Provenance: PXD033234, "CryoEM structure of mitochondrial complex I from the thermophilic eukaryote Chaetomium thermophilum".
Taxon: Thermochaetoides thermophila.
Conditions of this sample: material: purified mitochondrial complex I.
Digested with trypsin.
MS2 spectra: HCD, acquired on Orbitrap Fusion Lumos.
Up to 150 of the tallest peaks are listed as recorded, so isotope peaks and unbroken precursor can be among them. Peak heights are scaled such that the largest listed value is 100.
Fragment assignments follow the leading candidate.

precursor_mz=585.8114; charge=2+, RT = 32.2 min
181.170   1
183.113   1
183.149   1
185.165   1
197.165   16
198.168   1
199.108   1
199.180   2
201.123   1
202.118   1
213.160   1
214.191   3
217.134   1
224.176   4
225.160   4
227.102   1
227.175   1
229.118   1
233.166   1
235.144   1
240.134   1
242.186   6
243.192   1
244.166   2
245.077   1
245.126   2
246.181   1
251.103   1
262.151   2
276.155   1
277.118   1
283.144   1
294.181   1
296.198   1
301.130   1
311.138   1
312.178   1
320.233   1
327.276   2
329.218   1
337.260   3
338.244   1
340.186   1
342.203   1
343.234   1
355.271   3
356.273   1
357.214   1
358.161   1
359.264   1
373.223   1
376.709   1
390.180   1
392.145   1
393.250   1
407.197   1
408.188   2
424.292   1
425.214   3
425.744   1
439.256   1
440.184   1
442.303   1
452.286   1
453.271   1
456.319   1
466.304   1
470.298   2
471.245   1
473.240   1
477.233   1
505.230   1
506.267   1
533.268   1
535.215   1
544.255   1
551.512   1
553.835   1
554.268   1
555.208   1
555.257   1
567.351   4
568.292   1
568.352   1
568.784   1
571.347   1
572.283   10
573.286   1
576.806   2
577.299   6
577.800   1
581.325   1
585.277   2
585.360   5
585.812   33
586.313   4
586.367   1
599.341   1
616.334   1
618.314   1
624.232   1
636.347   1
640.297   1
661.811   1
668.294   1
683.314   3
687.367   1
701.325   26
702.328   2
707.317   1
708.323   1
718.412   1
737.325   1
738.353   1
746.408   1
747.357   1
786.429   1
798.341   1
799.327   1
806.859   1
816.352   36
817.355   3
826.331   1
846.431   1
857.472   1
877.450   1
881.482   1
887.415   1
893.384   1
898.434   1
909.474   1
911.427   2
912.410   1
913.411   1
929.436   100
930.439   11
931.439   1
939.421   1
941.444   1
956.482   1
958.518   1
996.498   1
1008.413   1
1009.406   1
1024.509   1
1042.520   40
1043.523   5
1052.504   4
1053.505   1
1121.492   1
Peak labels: y2 +SR 262.151 | y3 +Y 425.214 | y4 +F 572.283 | y5 +E 701.325 | y6 +D 816.352 | y7 +I 929.436 | y8 +I 1042.520 | b2 +KI 242.186 | b3 +I 355.271 | b4 +D 470.298 | b5 +E 599.341 | b6 +F 746.408 | b7 +Y 909.474 | b8 +S 996.498 | y2-17 245.126 | y3-17 408.188 | y4-18 554.268 | y4-17 555.257 | y5-18 683.314 | y6-18 798.341 | y6-17 799.327 | y7-18 911.427 | y7-17 912.410 | y8-18 1024.509 | b2-18 224.176 | b2-17 225.160 | b3-18 337.260 | b3-17 338.244 | b4-18 452.286 | b4-17 453.271 | b5-18 581.325 | a2 214.191 | a3 327.276 | a4 442.303 | a5 571.347 | a6 718.412 | a7 881.482 | precursor-18^2 576.806 | precursor-17^2 577.299 | precursor^2 585.812 | int. II-28 199.180 | int. ID-28 201.123 | int. II 227.175 | int. ID 229.118 | int. DE 245.077 | int. YS 251.103 | int. EF 277.118 | int. FY-28 283.144 | int. FY 311.138 | int. IID 342.203 | int. IDE 358.161 | int. DEF 392.145 | int. EFY 440.184 | int. IIDE 471.245 | int. IDEF 505.230 | int. DEFY 555.208 | b2 13C 243.192 | b3 13C 356.273 | y4 13C 573.286 | precursor-17^2 13C 577.800 | precursor^2 13C 586.313 | y5 13C 702.328 | y6 13C 817.355 | y7-17 13C 913.411 | y7 13C 930.439 | y7 13C2 931.439 | y8 13C 1043.523
Sequences that fit:
1. KIIDEFYSR 99%
Modifications: none
Theoretical neutral mass: 1169.6081 Da
Precursor mass error: +0.1 ppm
Bond coverage: 8 of 8
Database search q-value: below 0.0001
From protein: Vacuolar proton pump subunit B (CTHT_0005300, G0RY39)
Location: 473-481
Species: Chaetomium thermophilum
Order not shown by the fragments: none